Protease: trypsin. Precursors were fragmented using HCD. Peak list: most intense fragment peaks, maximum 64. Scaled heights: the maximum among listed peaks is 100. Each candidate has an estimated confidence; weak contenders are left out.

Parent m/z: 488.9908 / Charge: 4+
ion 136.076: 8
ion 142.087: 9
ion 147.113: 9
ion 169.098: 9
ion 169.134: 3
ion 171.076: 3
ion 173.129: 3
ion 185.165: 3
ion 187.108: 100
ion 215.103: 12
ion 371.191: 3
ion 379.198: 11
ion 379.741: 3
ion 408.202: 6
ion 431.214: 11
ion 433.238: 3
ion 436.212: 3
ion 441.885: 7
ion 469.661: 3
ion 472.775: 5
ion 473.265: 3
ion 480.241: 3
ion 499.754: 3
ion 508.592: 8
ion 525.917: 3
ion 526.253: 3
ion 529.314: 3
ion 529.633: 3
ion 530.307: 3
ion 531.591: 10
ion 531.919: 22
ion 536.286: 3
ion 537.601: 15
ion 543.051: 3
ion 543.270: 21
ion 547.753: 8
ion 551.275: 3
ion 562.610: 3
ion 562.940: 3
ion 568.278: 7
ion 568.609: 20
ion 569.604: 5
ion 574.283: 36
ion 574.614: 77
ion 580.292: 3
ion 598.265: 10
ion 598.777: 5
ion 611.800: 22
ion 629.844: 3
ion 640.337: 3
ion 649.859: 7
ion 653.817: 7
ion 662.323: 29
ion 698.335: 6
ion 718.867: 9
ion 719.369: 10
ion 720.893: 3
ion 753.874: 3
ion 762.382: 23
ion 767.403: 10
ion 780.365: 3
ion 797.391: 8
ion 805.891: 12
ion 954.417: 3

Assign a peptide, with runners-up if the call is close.
DVQSSLTHSSRDSYRSK (prob. 0.99)

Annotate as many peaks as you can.
| m/z | ion |
|---|---|
| 136.076 | Y immonium |
| 147.113 | y1+ |
| 187.108 | a2+ |
| 215.103 | b2+ |
| 408.202 | y10+++ |
| 441.885 | y11+++ |
| 499.754 | y8++ |
| 508.592 | y13+++ |
| 536.286 | y4-NH3+ |
| 537.601 | y14+++ |
| 543.270 | y9++ |
| 580.292 | y15+++ |
| 611.800 | y10++ |
| 640.337 | y5+ |
| 653.817 | y11-NH3++ |
| 662.323 | y11++ |
| 718.867 | y12++ |
| 719.369 | y12++ 13C |
| 753.874 | y13-NH3++ |
| 762.382 | y13++ |
| 797.391 | y14-NH3++ |
| 805.891 | y14++ |

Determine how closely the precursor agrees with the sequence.
The calculated m/z equals 488.9910; accordingly, the error equals -0.4 ppm.

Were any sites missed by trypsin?
2 in total, after R11 and R15.

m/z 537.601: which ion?
m/z 537.601 is identified as y14+++, representing the last 14 residues (SSLTHSSRDSYRSK), charge 3+.